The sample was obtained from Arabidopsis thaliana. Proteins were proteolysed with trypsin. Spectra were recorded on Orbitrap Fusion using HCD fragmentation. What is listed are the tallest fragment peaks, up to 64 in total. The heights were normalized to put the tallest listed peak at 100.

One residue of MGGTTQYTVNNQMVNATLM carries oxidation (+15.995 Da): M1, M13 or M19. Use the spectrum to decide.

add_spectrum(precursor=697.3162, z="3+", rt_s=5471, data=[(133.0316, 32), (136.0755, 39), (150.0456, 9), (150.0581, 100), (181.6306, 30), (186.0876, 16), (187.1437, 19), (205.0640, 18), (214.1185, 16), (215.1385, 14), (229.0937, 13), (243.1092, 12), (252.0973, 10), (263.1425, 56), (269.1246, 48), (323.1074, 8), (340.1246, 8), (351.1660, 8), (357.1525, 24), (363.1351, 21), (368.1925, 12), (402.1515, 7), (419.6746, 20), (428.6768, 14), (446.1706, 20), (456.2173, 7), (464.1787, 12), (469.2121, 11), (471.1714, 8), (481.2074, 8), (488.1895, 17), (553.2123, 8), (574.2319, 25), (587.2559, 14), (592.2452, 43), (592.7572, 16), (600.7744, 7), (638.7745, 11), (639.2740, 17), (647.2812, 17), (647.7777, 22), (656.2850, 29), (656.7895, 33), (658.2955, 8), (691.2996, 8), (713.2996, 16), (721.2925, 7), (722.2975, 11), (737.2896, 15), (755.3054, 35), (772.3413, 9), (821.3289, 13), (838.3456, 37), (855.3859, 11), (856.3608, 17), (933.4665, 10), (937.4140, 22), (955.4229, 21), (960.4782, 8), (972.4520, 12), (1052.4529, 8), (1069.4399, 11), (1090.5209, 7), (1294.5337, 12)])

Take b6 at 592.2452, b7 at 755.3054 and b9 at 955.4229: this evidence fits M1 and not M13. Localization to M1 is in line with y1 at 150.0581, y2 at 263.1425 and b6 at 592.2452; localization to M19 is not. The modified site is M1, giving M[+15.9949]GGTTQYTVNNQMVNATLM.

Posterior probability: 99%
Assignments: 150.06 [y1], 263.14 [y2], 205.06 [b2], 363.14 [b4], 464.18 [b5], 592.25 [b6], 755.31 [b7], 856.36 [b8], 955.42 [b9], 446.17 [b5-H2O], 574.23 [b6-H2O], 737.29 [b7-H2O], 838.35 [b8-H2O], 937.41 [b9-H2O], 1052.45 [b10-NH3], 1294.53 [b12-NH3], 691.30 [p-H2O+++], 186.09 [int. NA], 187.14 [int. TL-CO], 214.12 [int. VN], 215.14 [int. TL], 229.09 [int. NN], 243.11 [int. NQ], 357.15 [int. NNQ], 136.08 [Y immonium]